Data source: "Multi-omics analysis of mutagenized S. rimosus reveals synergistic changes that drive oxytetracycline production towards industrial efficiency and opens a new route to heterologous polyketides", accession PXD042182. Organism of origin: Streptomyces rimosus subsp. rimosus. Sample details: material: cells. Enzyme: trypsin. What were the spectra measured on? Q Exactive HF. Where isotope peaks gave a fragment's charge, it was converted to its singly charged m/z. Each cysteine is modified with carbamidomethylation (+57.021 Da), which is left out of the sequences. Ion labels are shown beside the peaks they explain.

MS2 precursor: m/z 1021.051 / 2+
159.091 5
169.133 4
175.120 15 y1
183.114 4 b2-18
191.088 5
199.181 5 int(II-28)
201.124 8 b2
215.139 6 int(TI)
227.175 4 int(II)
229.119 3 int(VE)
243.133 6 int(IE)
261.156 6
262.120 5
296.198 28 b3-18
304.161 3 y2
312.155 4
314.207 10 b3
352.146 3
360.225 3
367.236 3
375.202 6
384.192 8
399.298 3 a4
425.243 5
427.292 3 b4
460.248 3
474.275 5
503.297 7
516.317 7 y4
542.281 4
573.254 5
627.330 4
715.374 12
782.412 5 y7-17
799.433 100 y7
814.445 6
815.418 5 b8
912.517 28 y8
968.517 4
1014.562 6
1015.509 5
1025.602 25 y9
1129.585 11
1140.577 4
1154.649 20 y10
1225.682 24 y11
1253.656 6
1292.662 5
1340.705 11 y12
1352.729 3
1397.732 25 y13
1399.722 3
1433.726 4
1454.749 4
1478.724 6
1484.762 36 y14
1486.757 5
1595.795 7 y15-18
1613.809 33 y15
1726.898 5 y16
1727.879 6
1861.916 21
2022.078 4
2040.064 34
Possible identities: {"VTIIESGDAELLPGELVER at M+1": "high"}
Modified residues: none; Elemental formula: C89H150N22O32; Calculated mass: 2039.0787 Da; Matched intensity: 65%